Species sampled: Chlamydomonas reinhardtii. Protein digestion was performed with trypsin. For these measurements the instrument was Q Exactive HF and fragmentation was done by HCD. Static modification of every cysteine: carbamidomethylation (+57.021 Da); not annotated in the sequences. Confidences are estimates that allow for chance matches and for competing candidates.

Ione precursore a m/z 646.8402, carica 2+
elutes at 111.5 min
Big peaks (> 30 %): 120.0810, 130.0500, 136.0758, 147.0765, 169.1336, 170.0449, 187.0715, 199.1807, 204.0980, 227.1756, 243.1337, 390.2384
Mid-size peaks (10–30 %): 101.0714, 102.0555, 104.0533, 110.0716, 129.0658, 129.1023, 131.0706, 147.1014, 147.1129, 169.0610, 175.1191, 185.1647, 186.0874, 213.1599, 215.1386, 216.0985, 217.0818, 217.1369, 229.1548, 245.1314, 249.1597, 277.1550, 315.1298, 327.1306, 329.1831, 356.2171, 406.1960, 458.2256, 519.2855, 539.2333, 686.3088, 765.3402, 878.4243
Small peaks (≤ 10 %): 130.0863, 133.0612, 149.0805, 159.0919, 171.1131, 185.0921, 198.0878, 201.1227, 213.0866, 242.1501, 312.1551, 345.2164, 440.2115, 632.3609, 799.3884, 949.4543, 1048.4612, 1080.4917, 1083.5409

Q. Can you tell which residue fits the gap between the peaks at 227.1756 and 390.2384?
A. The distance between the peaks is 163.0628, which fits the residue mass of tyrosine (Y), 163.0633.

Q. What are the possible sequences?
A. LLYLESQLEGQ
ID confidence: confident

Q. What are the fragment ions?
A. 204.10 is y2, 147.08 is y1, 187.07 is y2-NH3, 130.05 is y1-NH3, 136.08 is imm Y, 227.18 is b2, 199.18 is a2, 390.24 is b3, 243.13 is int LE, 102.06 is imm E, 277.16 is int LY, 216.10 is int SQ, 101.07 is imm Q, 315.13 is y3-H2O, 406.20 is int YLE, 249.16 is int LY-CO, 217.08 is int ES, 458.23 is int LESQ, 186.09 is y2-H2O, 519.29 is int LYLE, 129.07 is y1-H2O, 215.14 is int LE-CO, 329.18 is int SQL, 198.09 is int SQ-H2O, 242.15 is int QL, 632.36 is b5

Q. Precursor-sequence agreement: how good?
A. Calc. m/z 646.8403, error -0.1 ppm.